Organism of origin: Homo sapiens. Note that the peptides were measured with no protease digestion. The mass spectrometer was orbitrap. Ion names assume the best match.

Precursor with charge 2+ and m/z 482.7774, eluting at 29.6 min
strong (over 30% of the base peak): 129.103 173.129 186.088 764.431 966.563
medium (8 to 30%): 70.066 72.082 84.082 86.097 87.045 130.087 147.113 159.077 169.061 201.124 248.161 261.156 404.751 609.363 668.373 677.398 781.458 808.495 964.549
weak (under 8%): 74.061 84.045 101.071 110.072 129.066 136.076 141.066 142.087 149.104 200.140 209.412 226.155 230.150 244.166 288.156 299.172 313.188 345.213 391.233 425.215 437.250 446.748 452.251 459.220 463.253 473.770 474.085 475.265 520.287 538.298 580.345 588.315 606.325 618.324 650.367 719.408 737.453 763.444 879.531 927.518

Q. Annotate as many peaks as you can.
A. 147.113 -> y1 +K | 452.251 -> y4 +SFA | 580.345 -> y5 +K | 677.398 -> y6 +P | 764.431 -> y7 +S | 201.124 -> b2 +TV | 288.156 -> b3 +S | 129.103 -> y1-H2O | 130.087 -> y1-NH3 | 200.140 -> y2-H2O | 74.061 -> a1 | 173.129 -> a2 | 473.770 -> p-H2O++ | 964.549 -> p | 313.188 -> int. SPK | 70.066 -> imm P | 72.082 -> imm V | 84.082 -> imm K-NH3

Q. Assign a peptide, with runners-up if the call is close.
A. TVSPKSFAK (0.99)
Another precursor seems to contribute: GQLSVHTPK, 2+, precursor 483.77. Ions: 186.088 -> b2 | 244.166 -> y2 | 299.172 -> b3 | 345.213 -> y3 | 668.373 -> y6 | 781.458 -> y7